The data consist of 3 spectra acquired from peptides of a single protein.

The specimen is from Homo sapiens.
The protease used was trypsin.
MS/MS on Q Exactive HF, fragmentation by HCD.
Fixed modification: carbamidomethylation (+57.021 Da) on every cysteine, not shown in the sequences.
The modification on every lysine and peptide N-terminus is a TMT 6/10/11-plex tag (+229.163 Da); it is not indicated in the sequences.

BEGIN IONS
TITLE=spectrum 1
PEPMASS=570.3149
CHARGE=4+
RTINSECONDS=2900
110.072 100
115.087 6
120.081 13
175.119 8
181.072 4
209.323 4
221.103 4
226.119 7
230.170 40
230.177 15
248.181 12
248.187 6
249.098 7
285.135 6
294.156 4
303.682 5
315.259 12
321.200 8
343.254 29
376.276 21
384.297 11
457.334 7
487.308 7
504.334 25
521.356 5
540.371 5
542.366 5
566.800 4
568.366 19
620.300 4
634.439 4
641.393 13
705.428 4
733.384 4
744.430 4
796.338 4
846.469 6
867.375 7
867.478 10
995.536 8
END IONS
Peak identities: 110.072 [imm H] | 120.081 [imm F] | 226.119 [int(PQ)] | 230.170 [whole tag] | 285.135 [int(HF)] | 315.259 [a1] | 321.200 [y3 2+] | 343.254 [b1] | 376.276 [y1] | 487.308 [y2-NH3] | 504.334 [y2] | 540.371 [a3] | 566.800 [b8 2+] | 568.366 [b3] | 641.393 [y3] | 867.478 [b6] | 995.536 [b7]
Proposed sequence: LPQPSDQHFTSAVHQK, probability 0.99

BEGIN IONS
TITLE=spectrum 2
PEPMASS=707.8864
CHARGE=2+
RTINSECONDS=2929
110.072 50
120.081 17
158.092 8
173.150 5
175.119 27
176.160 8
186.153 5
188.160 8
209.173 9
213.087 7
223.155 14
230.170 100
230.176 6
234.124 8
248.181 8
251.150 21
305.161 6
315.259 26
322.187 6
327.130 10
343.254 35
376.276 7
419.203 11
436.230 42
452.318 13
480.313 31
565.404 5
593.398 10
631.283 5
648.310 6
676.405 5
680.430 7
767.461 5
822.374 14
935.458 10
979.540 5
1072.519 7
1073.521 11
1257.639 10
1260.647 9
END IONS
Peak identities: 110.072 [imm H] | 120.081 [imm F] | 158.092 [y1-NH3] | 175.119 [y1] | 213.087 [int(PD)] | 223.155 [int(HL-CO)] | 230.170 [whole tag] | 251.150 [int(HL)] | 305.161 [y2-NH3] | 315.259 [a1] | 322.187 [y2] | 327.130 [int(PDN)] | 343.254 [b1] | 419.203 [y3-NH3] | 436.230 [y3] | 452.318 [a2] | 480.313 [b2] | 565.404 [a3] | 593.398 [b3] | 631.283 [y5-NH3] | 648.310 [y5] | 680.430 [b4] | 767.461 [b5] | 822.374 [y7] | 935.458 [y8] | 979.540 [b7] | 1072.519 [y9]
Proposed sequence: LHLSSPDNFR, probability 0.99

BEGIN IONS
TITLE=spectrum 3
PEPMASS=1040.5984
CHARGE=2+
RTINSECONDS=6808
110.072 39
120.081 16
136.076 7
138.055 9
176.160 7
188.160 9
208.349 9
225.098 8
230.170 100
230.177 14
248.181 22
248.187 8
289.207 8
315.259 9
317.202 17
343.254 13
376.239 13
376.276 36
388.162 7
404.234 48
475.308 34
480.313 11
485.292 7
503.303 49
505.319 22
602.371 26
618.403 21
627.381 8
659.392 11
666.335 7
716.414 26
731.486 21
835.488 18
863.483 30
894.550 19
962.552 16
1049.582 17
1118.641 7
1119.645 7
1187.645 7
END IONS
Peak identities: 110.072 [imm H] | 120.081 [imm F] | 136.076 [imm Y] | 225.098 [int(SH)] | 230.170 [whole tag] | 289.207 [a1] | 317.202 [b1] | 376.239 [a2] | 376.276 [y1] | 388.162 [int(SHY)] | 404.234 [b2] | 475.308 [a3] | 485.292 [b3-H2O] | 503.303 [b3] | 505.319 [y2] | 602.371 [b4] | 618.403 [y3] | 659.392 [b5] | 716.414 [b6] | 731.486 [y4] | 835.488 [a7] | 863.483 [b7] | 894.550 [y5] | 962.552 [b8] | 1049.582 [b9] | 1118.641 [y7] | 1119.645 [y7 iso1]
Proposed sequence: SSVVGGFVSHYLLEK, probability 0.99

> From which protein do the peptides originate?
Unconventional myosin-VI (MYO6, Q9UM54).

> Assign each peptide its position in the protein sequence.
SSVVGGFVSHYLLEK (218-232), LHLSSPDNFR (263-272), LPQPSDQHFTSAVHQK (535-550).

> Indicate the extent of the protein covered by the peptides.
41 of 1294 residues, which is 3%.